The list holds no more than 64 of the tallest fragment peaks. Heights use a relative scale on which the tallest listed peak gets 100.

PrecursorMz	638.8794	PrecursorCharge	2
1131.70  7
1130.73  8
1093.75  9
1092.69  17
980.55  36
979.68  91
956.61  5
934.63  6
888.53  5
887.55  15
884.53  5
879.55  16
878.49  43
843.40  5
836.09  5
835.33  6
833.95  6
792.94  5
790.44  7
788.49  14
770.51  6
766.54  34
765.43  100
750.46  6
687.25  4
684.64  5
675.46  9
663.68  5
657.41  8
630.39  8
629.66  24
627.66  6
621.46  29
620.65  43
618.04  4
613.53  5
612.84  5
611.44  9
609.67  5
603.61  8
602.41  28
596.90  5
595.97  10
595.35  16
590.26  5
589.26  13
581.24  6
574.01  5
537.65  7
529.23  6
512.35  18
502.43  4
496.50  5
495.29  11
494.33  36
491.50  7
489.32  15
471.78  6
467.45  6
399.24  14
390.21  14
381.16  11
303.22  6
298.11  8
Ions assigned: {"y_3": 303.22, "y_4": 390.21, "y_5": 489.32, "y_6": 602.41, "y_7": 765.43, "y_8": 878.49, "y_9": 979.68, "y_10": 1092.69, "y_11++": 595.35, "b_3": 298.11, "b_4": 399.24, "b_5": 512.35, "b_6": 675.46, "b_7": 788.49, "b_8": 887.55, "b_11": 1130.73, "b_4-H2O": 381.16, "b_5-H2O": 494.33, "b_6-H2O": 657.41, "b_7-H2O": 770.51, "b_9-H2O": 956.61, "b_5-H2O isotope": 495.29, "y_7 isotope": 766.54, "y_8 isotope": 879.55, "b_8 isotope": 888.53, "y_9 isotope": 980.55, "y_10 isotope": 1093.75, "b_11 isotope": 1131.70}
Sequence: SPITIYLVSGVK
How sure: 99%
Modifications: none | Formula: C60H101N13O17 | Calculated mass: 1275.7438 Da | Matched intensity: 67% | Bond coverage: 10 of 11 | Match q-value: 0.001 | Measured neutral mass: 1275.744 Da | Order not fixed by the main ion series: G10-V11

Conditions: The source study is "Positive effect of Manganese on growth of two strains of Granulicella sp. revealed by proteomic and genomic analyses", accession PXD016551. The sample analysed here came from Granulicella sp. The study tests how manganese, the trace element that best enhanced growth, changes the cytosolic proteome of two Acidobacteria strains (Granulicella sp. 5B5 and WH15) isolated from decaying wood. Cultures grown in PSYL5 medium with MnCl2 or without trace elements were harvested at day 4 in triplicate, and protein lanes were cut into gel slices for LC-MS/MS. The peptides come from proteins digested with trypsin. Spectra were acquired by CID fragmentation; the instrument was LTQ Orbitrap Velos. Fragment masses are of low resolution, good to about 0.5 m/z.